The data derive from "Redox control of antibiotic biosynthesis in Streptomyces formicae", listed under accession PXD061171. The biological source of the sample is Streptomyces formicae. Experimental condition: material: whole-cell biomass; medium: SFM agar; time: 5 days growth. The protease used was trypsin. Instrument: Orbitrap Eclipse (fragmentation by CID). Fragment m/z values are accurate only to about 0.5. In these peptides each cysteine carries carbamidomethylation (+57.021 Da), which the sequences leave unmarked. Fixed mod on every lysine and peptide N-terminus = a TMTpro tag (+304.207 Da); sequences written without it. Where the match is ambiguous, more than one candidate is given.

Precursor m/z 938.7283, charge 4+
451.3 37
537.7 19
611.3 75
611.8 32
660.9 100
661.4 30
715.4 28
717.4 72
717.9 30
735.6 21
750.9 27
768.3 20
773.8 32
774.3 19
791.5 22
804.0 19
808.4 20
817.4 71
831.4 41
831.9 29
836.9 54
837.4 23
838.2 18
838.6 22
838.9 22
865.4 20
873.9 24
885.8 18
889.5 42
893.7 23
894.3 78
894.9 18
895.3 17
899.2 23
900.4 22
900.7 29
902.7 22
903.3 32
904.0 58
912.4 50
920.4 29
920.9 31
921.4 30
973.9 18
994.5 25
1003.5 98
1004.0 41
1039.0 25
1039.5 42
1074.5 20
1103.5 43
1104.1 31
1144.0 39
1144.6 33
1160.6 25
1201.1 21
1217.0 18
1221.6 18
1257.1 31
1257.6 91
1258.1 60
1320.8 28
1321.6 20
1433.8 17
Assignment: SVEDPNQFVLLEAFADGDAGAAHVGSDHFK (high)
Calculated mass: 3750.8775 Da; Mass error: +1.8 ppm; Matched intensity: 30%; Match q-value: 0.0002; Taxon: Streptomyces formicae; Precursor neutral mass: 3750.884 Da
Peak annotations:
mz,ion
451.3,y1
994.5,y6
715.4,y11++
750.9,y12++
808.4,y13++
836.9,y14++
894.3,y15++
1003.5,y17++
1039.5,y18++
1103.5,y19++
773.8,y20+++
893.7,y23+++
1074.5,b7
1221.6,b8
1320.8,b9
1433.8,b10
735.6,y3 or b4
1217.0,y21++ or b21-H2O++
1321.6,b9 M+1